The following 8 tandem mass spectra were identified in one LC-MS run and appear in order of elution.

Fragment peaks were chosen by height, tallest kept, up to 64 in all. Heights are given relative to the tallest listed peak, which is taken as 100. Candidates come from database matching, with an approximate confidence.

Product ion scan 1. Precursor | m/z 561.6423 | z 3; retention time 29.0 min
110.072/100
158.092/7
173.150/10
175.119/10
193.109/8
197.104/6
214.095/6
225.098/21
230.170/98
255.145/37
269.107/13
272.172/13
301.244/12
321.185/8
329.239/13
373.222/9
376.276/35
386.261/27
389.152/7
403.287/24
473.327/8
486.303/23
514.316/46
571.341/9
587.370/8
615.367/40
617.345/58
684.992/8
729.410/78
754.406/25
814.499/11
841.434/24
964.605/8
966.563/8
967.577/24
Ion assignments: imm H = 110.072; y(1)-17 = 158.092; y(1) = 175.119; int. SH-28 = 197.104; int. SH = 225.098; whole tag = 230.170; y(2)-17 = 255.145; int. HM = 269.107; y(2) = 272.172; a(1) = 301.244; b(1) = 329.239; y(3) = 373.222; b(2) = 386.261; y(4) = 486.303; b(3) = 514.316; a(4) = 587.370; b(4) = 615.367; y(5) = 617.345; b(5) = 729.410; y(6) = 754.406; y(7) = 841.434
Peptide: [+229.1629]-VGQTNISHMLTPR - 99%

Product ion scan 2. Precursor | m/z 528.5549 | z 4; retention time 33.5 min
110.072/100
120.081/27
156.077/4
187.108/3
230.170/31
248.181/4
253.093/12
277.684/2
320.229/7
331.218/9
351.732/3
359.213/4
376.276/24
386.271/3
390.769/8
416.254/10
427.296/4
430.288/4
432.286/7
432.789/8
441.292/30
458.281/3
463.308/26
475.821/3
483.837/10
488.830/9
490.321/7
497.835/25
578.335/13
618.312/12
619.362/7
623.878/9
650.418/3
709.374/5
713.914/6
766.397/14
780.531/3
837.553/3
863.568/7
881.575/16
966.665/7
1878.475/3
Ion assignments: imm H = 110.072; whole tag = 230.170; int. HD = 253.093; b(3)^2+ = 277.684; y(1) = 376.276; b(1) = 386.271; b(5)^2+ = 390.769; b(9)^3+ = 416.254; b(6)-18^2+ = 432.286; b(6)^2+ = 441.292; y(2) = 463.308; b(7)-18^2+ = 488.830; b(7)^2+ = 497.835; y(3) = 578.335; b(9)^2+ = 623.878; b(4)-17 = 650.418; y(4) = 709.374; y(5) = 766.397; b(5) = 780.531; b(6)-18 = 863.568; b(6) = 881.575
Peptide: [+229.1629]-RPAILTIHDVGMDSK[+229.1629] - 99%

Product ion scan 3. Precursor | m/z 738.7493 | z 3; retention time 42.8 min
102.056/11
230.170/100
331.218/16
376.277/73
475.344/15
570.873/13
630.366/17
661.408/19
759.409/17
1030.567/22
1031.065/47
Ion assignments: imm E = 102.056; whole tag = 230.170; a(1) = 331.218; y(1) = 376.277; y(2) = 475.344; y(8)^2+ = 570.873; b(4) = 630.366; y(4) = 661.408; b(5) = 759.409
Peptide: [+229.1629]-ETGLEEADRPLLGEVK[+229.1629] - 90%

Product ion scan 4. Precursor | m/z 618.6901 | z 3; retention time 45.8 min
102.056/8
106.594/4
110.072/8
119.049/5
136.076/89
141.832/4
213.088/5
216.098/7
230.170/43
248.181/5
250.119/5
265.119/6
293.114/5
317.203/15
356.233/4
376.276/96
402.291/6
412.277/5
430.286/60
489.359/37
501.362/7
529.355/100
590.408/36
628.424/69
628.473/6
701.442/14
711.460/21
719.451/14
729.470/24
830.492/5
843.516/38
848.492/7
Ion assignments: imm E = 102.056; imm Y = 136.076; int. TN = 216.098; whole tag = 230.170; int. YE-28 = 265.119; int. YE = 293.114; b(1) = 317.203; y(1) = 376.276; a(2) = 402.291; b(2)-18 = 412.277; b(2) = 430.286; y(2) = 489.359; a(3) = 501.362; b(3) = 529.355; y(3) = 590.408; b(4) = 628.424; y(4)-18 = 701.442; b(5)-18 = 711.460; y(4) = 719.451; b(5) = 729.470; b(6) = 843.516; y(5) = 848.492
Peptide: [+229.1629]-SIVVTNYEETIK[+229.1629] - 99%

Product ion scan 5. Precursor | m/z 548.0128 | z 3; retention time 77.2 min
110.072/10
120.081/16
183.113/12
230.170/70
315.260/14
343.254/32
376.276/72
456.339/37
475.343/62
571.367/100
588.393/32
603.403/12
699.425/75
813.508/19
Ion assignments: whole tag = 230.170; a(1) = 315.260; b(1) = 343.254; y(1) = 376.276; b(2) = 456.339; y(2) = 475.343; b(3) = 571.367; y(3) = 603.403; b(4) = 699.425; y(5)-17 = 813.508
Peptide: [+229.1629]-ILDQLNLQVK[+229.1629] - 99%

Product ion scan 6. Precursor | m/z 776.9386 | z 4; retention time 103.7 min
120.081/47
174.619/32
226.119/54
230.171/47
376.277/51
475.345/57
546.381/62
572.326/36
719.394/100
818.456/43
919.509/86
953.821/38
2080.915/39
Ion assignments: imm F = 120.081; int. PQ = 226.119; whole tag = 230.171; y(1) = 376.277; y(2) = 475.345; y(3) = 546.381; b(3) = 572.326; b(4) = 719.394; b(5) = 818.456; b(6) = 919.509
Peptide: [+229.1629]-DLNFVTISSPLATQIPQAAGAAYAVK[+229.1629] - 90%

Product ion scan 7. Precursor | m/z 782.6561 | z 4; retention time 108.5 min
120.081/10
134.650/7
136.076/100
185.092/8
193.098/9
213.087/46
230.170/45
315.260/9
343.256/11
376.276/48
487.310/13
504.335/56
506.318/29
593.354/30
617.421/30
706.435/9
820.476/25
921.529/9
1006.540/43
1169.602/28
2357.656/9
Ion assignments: imm F = 120.081; imm Y = 136.076; int. PD-28 = 185.092; int. PD = 213.087; whole tag = 230.170; a(1) = 315.260; b(1) = 343.256; y(1) = 376.276; y(2)-17 = 487.310; y(2) = 504.335; b(2) = 506.318; b(3) = 593.354; y(3) = 617.421; b(4) = 706.435; b(5) = 820.476; b(7) = 1006.540; b(8) = 1169.602
Peptide: [+229.1629]-IYSLNEGYAQQFYPDVTEYLQK[+229.1629] - 90%

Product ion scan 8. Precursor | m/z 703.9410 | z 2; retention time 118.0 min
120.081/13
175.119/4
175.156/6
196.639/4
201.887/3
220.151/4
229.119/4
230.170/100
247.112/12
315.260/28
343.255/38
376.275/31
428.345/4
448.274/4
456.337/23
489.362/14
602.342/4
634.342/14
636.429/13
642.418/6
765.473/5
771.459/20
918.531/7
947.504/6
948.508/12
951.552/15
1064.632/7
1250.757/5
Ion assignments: imm F = 120.081; whole tag = 230.170; a(1) = 315.260; b(1) = 343.255; y(1) = 376.275; a(2) = 428.345; b(2) = 456.337; y(2) = 489.362; y(3) = 636.429; b(3) = 642.418; y(4) = 765.473; b(4) = 771.459; b(5) = 918.531; y(5) = 951.552; y(6) = 1064.632
Peptide: [+229.1629]-IIWEFIK[+229.1629] - 99%

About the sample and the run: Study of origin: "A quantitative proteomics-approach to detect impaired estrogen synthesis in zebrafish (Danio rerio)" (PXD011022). Organism: Danio rerio. Protease: trypsin. For these measurements the instrument was Q Exactive.